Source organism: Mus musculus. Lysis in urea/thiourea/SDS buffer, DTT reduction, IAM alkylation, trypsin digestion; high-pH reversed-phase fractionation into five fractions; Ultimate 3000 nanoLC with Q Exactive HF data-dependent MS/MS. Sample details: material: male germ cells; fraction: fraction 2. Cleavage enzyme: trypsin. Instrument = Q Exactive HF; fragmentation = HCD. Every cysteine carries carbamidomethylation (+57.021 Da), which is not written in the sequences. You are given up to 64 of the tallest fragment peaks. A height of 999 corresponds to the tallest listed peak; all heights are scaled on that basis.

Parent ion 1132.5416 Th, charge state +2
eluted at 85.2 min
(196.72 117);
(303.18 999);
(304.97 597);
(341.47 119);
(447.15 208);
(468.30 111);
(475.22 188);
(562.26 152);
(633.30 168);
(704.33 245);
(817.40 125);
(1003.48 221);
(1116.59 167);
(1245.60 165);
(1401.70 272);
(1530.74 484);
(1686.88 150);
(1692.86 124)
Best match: EYGDLGVEGVELWLAASGDQR (almost certain)
Mods: none
Monoisotopic mass: 2263.0757 Da
Error: -3.1 ppm
Intensity explained: 74%
Cleavages seen: 11 of 20
From protein: WD repeat-containing protein 90 (Wdr90, Q6ZPG2)
Position in protein: 1706-1726
Protein's organism: Mus musculus
Observed mass: 2263.069 Da
Labelled peaks:
(196.72 117) = none;
(303.18 999) = y2;
(304.97 597) = none;
(341.47 119) = none;
(447.15 208) = b4-H2O;
(468.30 111) = none;
(475.22 188) = y4;
(562.26 152) = y5;
(633.30 168) = y6;
(704.33 245) = y7;
(817.40 125) = y8;
(1003.48 221) = y9;
(1116.59 167) = y10;
(1245.60 165) = y11;
(1401.70 272) = y13;
(1530.74 484) = y14;
(1686.88 150) = none;
(1692.86 124) = none